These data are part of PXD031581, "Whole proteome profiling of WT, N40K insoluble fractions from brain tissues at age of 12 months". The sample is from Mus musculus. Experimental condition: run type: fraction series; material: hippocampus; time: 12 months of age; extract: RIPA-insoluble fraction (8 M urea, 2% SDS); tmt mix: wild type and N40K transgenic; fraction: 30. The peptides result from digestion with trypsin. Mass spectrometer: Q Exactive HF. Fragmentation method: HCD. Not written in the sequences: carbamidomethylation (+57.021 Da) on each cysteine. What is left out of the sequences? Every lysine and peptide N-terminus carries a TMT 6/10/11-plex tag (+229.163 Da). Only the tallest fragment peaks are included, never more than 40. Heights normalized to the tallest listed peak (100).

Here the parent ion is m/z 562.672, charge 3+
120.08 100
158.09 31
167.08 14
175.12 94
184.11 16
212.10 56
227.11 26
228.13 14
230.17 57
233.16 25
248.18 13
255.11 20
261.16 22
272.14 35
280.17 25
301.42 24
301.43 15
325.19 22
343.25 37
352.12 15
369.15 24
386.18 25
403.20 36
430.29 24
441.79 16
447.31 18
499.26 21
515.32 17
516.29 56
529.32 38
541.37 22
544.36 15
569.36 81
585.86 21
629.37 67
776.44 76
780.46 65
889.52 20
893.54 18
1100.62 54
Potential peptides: {"LSRPNIFILNNR": "99%"}
Modified residues: only the fixed ones | Explained intensity: 81% | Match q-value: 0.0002 | Species: Mus musculus | Measured neutral mass: 1684.994 Da
Peak labels:
120.08: immonium F
158.09: y1-NH3
175.12: y1
184.11: int PN-CO
212.10: int PN
228.13: int NI
230.17: cleaved tag
233.16: int IF-CO
261.16: int IF
272.14: y2-NH3
325.19: int PNI
343.25: b1
386.18: y3-NH3
403.20: y3
430.29: b2
499.26: y4-NH3
516.29: y4
529.32: b7(2+)
569.36: b3-NH3
585.86: b8(2+)
629.37: y5
776.44: y6
780.46: b5-NH3
889.52: y7
893.54: b6-NH3
1100.62: y9